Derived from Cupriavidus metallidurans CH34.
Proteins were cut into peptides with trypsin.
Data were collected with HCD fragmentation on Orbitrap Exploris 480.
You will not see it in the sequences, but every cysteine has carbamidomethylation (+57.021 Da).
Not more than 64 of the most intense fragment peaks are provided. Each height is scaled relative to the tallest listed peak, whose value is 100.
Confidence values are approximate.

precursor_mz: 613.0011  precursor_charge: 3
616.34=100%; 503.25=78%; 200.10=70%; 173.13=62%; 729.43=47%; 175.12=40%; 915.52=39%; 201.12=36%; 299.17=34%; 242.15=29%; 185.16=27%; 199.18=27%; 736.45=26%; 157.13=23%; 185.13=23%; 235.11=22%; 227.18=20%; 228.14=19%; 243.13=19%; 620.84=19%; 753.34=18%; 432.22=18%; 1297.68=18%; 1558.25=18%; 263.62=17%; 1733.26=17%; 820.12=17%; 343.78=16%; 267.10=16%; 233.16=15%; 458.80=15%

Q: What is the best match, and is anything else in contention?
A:
1) AQVIESFFSVLIAQER - very high

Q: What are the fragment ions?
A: y5 = 616.34, y4 = 503.25, b2 = 200.10, y6 = 729.43, y1 = 175.12, y8 = 915.52, b3 = 299.17, internal-LI-CO = 199.18, internal-IA-CO = 157.13, internal-IA = 185.13, internal-SF = 235.11, internal-LI = 227.18, internal-QV = 228.14, internal-IE = 243.13, y3 = 432.22